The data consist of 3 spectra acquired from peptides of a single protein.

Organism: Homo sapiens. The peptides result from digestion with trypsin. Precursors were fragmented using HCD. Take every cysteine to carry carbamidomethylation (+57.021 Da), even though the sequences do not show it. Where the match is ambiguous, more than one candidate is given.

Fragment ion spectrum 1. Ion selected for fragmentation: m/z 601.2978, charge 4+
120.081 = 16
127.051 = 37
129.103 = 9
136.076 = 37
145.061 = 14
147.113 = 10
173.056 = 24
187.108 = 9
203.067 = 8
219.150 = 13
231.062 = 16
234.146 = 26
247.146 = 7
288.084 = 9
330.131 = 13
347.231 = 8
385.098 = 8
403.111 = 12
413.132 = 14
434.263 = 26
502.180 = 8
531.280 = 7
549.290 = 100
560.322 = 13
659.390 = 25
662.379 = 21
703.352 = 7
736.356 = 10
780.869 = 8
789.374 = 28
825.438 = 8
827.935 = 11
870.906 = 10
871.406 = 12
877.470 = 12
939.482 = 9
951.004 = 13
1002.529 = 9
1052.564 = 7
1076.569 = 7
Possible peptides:
1. GDDDVFVNTHHILNYLN(+0.98)SLSK 99%
Annotation:
mz,ion
120.081,imm F
129.103,y1-H2O
136.076,imm Y
145.061,a2
147.113,y1
173.056,b2
203.067,int. N(+0.98)S
219.150,int. VF-CO
231.062,int. DD
234.146,y2
247.146,int. VF
288.084,b3
330.131,int. DDV
347.231,y3
385.098,b4-H2O
403.111,b4
434.263,y4
502.180,b5
531.280,y5-H2O
549.290,y5
662.379,y6
789.374,b14(2+)
825.438,y7
827.935,y14(2+)
870.906,b15(2+)
871.406,b15(2+) iso1
877.470,y15(2+)
939.482,y8
951.004,y16(2+)
1052.564,y9

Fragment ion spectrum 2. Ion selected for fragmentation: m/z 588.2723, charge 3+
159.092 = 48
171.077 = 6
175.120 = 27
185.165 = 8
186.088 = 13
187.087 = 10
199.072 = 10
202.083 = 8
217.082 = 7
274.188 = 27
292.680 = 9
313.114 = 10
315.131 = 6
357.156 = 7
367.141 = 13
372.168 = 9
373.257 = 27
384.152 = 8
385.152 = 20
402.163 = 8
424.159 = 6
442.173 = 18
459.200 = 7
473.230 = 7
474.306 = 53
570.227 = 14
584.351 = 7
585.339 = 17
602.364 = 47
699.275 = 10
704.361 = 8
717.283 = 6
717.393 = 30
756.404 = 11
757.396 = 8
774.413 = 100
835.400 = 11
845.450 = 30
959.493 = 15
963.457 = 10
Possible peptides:
1. ESWGQESNAGN(+0.98)QTVVR 99%
Annotation:
mz,ion
159.092,imm W
175.120,y1
186.088,int. GQ
199.072,b2-H2O
202.083,int. SN
217.082,b2
274.188,y2
292.680,y5-H2O(2+)
315.131,int. GQE
372.168,int. WGQ
373.257,y3
385.152,b3-H2O
402.163,int. GQES
442.173,b4-H2O
459.200,int. SWGQ
474.306,y4
570.227,b5-H2O
584.351,y5-H2O
585.339,y5-NH3
602.364,y5
699.275,b6-H2O
717.283,b6
717.393,y6
756.404,y7-H2O
774.413,y7
845.450,y8
959.493,y9

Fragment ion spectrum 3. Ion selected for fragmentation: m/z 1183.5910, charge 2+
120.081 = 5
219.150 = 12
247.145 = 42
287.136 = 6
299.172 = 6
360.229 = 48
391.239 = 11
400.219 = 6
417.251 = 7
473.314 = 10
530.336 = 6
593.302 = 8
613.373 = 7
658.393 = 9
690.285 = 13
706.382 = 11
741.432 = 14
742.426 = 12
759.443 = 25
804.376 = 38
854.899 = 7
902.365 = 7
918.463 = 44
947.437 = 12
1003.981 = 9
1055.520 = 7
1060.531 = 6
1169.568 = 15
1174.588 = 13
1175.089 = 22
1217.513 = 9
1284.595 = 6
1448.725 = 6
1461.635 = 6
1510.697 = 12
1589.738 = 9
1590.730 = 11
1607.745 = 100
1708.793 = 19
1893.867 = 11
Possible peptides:
1. VFLLGQTPPEDNHPDLSDMLK 99%
Annotation:
mz,ion
120.081,imm F
219.150,a2
247.145,b2
287.136,int. GQT
299.172,int. LGQ
360.229,b3
391.239,y3
400.219,int. LGQT
473.314,b4
530.336,b5
593.302,y5
658.393,b6
690.285,int. PPEDNH
706.382,y6
741.432,b7-H2O
759.443,b7
804.376,y14(2+)
854.899,y15(2+)
918.463,y8
947.437,y17(2+)
1003.981,y18(2+)
1055.520,y9
1060.531,y19(2+)
1169.568,y10
1174.588,prec-H2O(2+)
1175.089,prec-NH3(2+)
1284.595,y11
1448.725,b13
1510.697,y13
1589.738,y14-H2O
1590.730,y14-NH3
1607.745,y14
1708.793,y15
1893.867,y17

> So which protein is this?
N-acetyllactosaminide beta-1,3-N-acetylglucosaminyltransferase 2 (B3GNT2, Q9NY97).

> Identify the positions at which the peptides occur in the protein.
ESWGQESNAGNQTVVR (163-178), VFLLGQTPPEDNHPDLSDMLK (179-199), GDDDVFVNTHHILNYLNSLSK (244-264).

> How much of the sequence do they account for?
covered=58; length=397 residues; coverage=15%